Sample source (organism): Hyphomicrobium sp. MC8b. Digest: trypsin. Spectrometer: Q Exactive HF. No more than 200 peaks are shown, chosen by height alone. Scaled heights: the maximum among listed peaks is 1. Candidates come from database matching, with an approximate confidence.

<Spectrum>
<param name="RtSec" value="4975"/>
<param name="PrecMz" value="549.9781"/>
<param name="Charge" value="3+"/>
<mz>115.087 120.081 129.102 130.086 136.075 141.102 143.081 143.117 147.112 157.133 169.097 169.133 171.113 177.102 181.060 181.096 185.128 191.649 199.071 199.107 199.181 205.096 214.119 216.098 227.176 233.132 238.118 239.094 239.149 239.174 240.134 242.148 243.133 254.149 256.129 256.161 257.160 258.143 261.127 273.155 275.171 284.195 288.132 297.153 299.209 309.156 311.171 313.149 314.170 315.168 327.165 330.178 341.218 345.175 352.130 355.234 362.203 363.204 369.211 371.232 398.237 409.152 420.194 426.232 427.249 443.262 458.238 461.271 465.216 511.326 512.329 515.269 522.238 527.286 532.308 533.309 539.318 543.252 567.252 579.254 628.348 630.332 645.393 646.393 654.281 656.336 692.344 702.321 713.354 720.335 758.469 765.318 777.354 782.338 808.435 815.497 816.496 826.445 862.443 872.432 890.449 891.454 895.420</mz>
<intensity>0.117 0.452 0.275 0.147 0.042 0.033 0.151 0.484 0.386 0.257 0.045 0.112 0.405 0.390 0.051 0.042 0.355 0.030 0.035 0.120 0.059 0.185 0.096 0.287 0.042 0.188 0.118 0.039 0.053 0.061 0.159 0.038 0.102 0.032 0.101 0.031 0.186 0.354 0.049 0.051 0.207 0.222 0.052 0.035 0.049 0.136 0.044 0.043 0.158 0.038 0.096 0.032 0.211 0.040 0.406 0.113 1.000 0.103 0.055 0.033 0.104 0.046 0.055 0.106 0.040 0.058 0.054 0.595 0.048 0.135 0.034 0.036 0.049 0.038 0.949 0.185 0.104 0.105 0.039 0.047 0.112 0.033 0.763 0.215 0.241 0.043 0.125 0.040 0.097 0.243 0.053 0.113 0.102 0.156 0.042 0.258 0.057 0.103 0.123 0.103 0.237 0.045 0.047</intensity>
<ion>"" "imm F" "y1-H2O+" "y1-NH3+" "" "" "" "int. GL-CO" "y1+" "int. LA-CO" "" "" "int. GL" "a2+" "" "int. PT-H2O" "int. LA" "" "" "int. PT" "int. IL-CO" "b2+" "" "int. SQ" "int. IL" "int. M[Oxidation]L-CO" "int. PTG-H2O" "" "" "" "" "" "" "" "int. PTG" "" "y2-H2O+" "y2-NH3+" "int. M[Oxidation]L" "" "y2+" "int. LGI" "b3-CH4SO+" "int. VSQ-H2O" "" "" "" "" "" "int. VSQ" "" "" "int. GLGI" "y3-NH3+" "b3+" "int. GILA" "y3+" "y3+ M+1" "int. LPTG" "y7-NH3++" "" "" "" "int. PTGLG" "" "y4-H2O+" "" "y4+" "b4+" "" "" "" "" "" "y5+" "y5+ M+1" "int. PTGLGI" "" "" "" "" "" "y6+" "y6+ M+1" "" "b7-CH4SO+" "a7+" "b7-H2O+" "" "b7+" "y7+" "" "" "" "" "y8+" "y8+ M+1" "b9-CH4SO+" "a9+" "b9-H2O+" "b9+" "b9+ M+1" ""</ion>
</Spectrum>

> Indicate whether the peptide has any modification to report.
Yes. Present: oxidation on M3.

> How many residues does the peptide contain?
Length: 16 residues.

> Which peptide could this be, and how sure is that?
1. GFM[Oxidation]LPTGLGILAVSQK | almost certain

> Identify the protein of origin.
Serine--glyoxylate aminotransferase (SAMN04488557_3114, A0A1I7NRR5, Hyphomicrobium facile), residues 197 to 212; it is shared, with other genes numbering 1.

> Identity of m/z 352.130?
The peak at m/z 352.130 comes from b3+, that is, the first 3 residues (GFM), charge 1+.